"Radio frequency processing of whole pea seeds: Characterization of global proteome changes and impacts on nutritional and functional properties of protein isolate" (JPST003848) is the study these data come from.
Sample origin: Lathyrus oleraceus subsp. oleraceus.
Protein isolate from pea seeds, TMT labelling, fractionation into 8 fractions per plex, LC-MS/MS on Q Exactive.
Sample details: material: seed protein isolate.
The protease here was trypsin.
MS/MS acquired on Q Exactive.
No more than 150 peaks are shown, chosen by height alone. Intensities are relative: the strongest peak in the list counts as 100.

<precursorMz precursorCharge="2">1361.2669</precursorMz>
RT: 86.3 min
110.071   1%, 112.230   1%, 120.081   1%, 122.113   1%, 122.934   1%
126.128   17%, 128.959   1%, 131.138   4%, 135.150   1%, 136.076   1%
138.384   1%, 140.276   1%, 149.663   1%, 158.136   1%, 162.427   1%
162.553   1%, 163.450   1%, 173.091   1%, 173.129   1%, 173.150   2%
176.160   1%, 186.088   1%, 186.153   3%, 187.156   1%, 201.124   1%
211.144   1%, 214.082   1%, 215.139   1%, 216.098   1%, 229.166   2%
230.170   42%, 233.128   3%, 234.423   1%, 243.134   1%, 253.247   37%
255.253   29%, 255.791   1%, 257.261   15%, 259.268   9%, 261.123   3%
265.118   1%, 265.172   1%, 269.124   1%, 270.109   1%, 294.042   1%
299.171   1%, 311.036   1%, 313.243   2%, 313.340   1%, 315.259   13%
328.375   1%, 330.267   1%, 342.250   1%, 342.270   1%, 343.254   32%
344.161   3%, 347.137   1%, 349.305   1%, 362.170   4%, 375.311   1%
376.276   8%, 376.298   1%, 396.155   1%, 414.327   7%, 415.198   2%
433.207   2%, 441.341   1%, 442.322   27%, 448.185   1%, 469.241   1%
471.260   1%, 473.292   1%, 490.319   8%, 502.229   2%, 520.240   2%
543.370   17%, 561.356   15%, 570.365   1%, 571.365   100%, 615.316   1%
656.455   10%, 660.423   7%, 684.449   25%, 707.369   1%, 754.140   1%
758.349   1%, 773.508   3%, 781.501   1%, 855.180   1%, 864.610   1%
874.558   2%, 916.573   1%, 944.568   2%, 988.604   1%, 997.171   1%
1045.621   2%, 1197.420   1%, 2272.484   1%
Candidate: (+229.16)-LVEIPYTASLGQTMNTLVANK(+229.16) (confidence 0.99)
Formula: C116[13C]8H207N27[15N]2O36S; Precursor error: +0.2 ppm; Intensity explained: 74%; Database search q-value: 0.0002; From protein: CBS domain-containing protein (KIW84_058323, A0A9D4X4N2); Species: Pisum sativum; Residues whose order the peaks leave open: A8-M14
Fragment ions:
376.276 y1
490.319 y2
561.356 y3
660.423 y4
773.508 y5
874.558 y6
988.604 y7
343.254 b1
442.322 b2
571.365 b3
684.449 b4
781.501 b5
944.568 b6
1045.621 b7
473.292 y2-NH3
315.259 a1
414.327 a2
543.370 a3
656.455 a4
916.573 a6
173.091 internal TA
173.129 internal SL-CO
186.088 internal GQ
201.124 internal SL
211.144 internal IP
215.139 internal TL
216.098 internal NT
233.128 internal PY-CO
243.134 internal EI
261.123 internal PY
265.118 internal YT
299.171 internal LGQ
344.161 internal PYT-H2O
347.137 internal TMN
362.170 internal PYT
433.207 internal PYTA
448.185 internal TMNT
520.240 internal PYTAS
136.076 imm(Y)
230.170 intact tag
126.128 reporter
131.138 reporter